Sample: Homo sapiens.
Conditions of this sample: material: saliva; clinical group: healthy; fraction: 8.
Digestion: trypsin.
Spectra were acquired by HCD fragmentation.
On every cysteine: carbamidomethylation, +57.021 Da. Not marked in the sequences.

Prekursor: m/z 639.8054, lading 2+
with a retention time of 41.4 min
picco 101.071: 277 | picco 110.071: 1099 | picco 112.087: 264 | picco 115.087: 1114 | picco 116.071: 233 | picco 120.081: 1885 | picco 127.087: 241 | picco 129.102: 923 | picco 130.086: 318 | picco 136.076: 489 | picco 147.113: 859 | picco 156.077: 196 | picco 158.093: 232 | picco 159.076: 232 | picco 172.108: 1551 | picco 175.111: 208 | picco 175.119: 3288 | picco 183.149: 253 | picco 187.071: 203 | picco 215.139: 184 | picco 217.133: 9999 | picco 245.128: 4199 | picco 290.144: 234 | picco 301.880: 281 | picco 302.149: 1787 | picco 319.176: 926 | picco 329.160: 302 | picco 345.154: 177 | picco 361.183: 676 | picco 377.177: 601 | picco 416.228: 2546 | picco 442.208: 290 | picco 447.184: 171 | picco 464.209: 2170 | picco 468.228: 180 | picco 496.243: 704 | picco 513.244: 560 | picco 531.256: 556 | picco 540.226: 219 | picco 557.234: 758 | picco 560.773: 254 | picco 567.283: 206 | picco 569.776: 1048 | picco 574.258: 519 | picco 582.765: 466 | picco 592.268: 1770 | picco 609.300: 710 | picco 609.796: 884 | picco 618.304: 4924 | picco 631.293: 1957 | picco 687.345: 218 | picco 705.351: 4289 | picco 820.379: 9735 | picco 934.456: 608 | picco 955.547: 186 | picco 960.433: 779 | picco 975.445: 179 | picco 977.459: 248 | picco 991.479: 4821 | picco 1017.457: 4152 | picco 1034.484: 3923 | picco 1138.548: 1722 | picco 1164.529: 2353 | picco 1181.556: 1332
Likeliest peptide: PFGR[+0.9840]DLQSSDR
Probability: 99%
Mods: citrullination on R4; Molecular formula: C53H83N17O20; Calculated monoisotopic mass: 1277.6000 Da; Precursor mass error: -3.0 ppm; From protein: Glucose-6-phosphate 1-dehydrogenase (G6PD, P11413); Residues: 172-182; Stretches of unproven order: none
Explained peaks:
101.071  imm Q
112.087  imm R-NH3
120.081  imm F
158.093  y1-NH3
175.119  y1
217.133  a2
245.128  b2
290.144  y2
302.149  b3
377.177  y3
442.208  b4-NH3
447.184  y4-NH3
464.209  y4
557.234  b5-NH3
574.258  b5
582.765  y10-NH3^2
592.268  y5
631.293  parent-NH3^2
687.345  b6
705.351  y6
820.379  y7
960.433  y8-NH3
977.459  y8
1017.457  y9-NH3
1034.484  y9
1164.529  y10-NH3
1181.556  y10